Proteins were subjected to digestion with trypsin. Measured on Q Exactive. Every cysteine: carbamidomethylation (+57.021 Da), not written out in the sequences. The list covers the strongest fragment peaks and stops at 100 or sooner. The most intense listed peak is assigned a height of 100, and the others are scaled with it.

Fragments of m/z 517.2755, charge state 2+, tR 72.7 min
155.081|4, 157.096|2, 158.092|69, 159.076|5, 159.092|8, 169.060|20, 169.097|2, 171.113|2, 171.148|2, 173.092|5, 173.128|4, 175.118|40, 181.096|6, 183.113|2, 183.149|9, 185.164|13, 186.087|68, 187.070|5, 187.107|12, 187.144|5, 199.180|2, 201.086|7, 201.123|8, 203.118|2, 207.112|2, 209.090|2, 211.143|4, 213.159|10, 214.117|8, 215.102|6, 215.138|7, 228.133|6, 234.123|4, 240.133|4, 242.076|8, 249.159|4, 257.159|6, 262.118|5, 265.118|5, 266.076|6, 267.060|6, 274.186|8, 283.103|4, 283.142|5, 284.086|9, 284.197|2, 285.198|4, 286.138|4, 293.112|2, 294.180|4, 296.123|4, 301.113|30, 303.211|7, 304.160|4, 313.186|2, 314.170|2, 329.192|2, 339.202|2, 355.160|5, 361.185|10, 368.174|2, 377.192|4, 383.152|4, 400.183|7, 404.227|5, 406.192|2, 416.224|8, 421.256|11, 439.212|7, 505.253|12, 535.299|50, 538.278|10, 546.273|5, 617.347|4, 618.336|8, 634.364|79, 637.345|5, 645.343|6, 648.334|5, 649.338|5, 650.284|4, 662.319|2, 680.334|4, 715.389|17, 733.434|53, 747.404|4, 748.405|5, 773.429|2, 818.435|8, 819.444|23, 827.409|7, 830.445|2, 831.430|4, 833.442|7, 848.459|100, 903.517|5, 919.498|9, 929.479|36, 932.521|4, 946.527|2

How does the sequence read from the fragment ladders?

A precursor at m/z 517.2755 with charge 2+ means a neutral mass of 1032.536 Da.

Starting from water plus a proton (19.018), the y series reads from the C-terminus:
y1 175.118: +156.100 = R
y2 274.186: +99.068 = V
y3 421.256: +147.070 = F
y4 535.299: +114.043 = N
y5 634.364: +99.065 = V
y6 733.434: +99.070 = V
y7 848.459: +115.025 = D
y8 919.498: +71.039 = A
Going from the last y ion to the whole peptide (MH+): 114.05 = N

Stepping through the b ions from the N-terminus, beginning from a proton (1.007):
b2 186.087: +185.080 = a gap that may be A + N, or G + Q (this step gives no order)
b3 301.113: +115.026 = D
b4 400.183: +99.070 = V

NADVVNFVR is the matched peptide, and its calculated mass is 1032.535 Da.

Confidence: 99%
Identified fragments: 175.118 = y1 | 274.186 = y2 | 421.256 = y3 | 535.299 = y4 | 634.364 = y5 | 733.434 = y6 | 848.459 = y7 | 919.498 = y8 | 186.087 = b2 | 301.113 = b3 | 400.183 = b4 | 257.159 = y2-NH3 | 404.227 = y3-NH3 | 830.445 = y7-H2O | 831.430 = y7-NH3 | 416.224 = y7-NH3²⁺ | 169.060 = b2-NH3 | 283.103 = b3-H2O | 284.086 = b3-NH3 | 383.152 = b4-NH3 | 158.092 = a2 | 159.076 = internal AD-CO | 187.070 = internal AD | 187.107 = internal DV-CO | 214.117 = internal VN | 215.102 = internal DV | 234.123 = internal NF-CO | 262.118 = internal NF | 286.138 = internal ADV | 313.186 = internal VVN | 314.170 = internal DVV | 361.185 = internal VNF